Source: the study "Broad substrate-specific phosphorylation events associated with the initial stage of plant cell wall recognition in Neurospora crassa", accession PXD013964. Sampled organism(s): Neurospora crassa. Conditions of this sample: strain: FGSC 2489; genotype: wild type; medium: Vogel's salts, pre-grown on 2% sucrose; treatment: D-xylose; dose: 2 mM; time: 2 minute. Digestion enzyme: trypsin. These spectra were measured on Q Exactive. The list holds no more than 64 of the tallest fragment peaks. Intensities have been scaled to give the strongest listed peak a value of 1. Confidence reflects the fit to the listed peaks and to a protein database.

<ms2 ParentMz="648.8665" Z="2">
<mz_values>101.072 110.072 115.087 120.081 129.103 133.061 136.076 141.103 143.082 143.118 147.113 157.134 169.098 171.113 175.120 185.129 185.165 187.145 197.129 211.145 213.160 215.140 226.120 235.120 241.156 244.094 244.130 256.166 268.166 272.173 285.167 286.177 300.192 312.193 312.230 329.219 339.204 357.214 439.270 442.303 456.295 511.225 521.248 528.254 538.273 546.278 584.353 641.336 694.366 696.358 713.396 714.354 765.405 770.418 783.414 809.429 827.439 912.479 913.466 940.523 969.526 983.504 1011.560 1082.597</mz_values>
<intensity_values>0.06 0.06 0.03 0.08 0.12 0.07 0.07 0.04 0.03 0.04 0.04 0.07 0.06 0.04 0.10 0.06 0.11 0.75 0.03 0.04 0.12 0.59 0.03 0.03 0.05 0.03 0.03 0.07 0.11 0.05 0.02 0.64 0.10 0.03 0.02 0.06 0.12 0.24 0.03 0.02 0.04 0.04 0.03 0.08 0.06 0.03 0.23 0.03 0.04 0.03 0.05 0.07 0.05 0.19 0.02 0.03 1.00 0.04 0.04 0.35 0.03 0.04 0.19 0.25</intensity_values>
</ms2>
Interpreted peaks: y3 300.192 | y4 456.295 | y6 584.353 | y9 827.439 | y10 940.523 | y11 1011.560 | y12 1082.597 | b2 215.140 | b3 286.177 | b4 357.214 | y2-H2O 185.129 | y4-NH3 439.270 | y9-H2O 809.429 | b2-H2O 197.129 | b3-H2O 268.166 | b4-H2O 339.204 | a2 187.145 | a4 329.219 | int(AA-CO) 115.087 | int(PA-CO) 141.103 | int(AA) 143.082 | int(IG-CO) 143.118 | int(PA) 169.098 | int(IG) 171.113 | int(GGE) 244.094 | int(LAA) 256.166 | int(GAR) 285.167
Peptide candidates:
* TLAAIGGEGARPAL 0.99
Precursor mass error: -1.0 ppm; Explained intensity: 71%; Backbone bonds with an ion: 7 of 13; Source protein: Mitochondrial import receptor subunit tom22 (tom22, Q07335); Order taken from the database: T1-L2, G6-E8, G9-A10, P12-L14